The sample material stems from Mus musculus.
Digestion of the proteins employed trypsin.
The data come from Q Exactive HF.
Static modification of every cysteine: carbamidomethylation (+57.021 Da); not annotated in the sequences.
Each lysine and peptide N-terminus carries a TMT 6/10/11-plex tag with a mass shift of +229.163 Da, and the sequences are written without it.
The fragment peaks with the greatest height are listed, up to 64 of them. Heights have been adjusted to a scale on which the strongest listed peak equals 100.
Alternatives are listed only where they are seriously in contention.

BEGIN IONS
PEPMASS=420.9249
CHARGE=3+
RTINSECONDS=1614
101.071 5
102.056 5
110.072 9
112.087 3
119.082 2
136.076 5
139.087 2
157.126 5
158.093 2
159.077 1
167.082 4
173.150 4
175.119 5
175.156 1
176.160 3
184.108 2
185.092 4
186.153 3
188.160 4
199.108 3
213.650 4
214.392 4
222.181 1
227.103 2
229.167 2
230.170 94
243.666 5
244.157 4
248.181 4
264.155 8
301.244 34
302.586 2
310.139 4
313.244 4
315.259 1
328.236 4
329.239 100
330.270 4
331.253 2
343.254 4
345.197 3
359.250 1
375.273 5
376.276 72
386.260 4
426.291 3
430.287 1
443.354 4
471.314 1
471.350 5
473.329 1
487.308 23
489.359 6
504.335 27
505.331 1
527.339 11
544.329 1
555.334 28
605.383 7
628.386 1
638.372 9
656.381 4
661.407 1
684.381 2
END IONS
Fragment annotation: 376.276 -> y1 +K; 504.335 -> y2 +Q; 605.383 -> y3 +T; 329.239 -> b1 +V; 426.291 -> b2 +P; 555.334 -> b3 +E; 656.381 -> b4 +T; 359.250 -> y1-17; 487.308 -> y2-17; 244.157 -> y2-17^2; 638.372 -> b4-18; 301.244 -> a1; 527.339 -> a3; 628.386 -> a4; 199.108 -> internal PE-28; 227.103 -> internal PE; 101.071 -> immonium Q; 102.056 -> immonium E; 230.170 -> intact tag
Match: VPETTQK
Assignment confidence: 0.99
Modifications: only the fixed ones; Matched intensity: 75%; Protein's organism: Mus musculus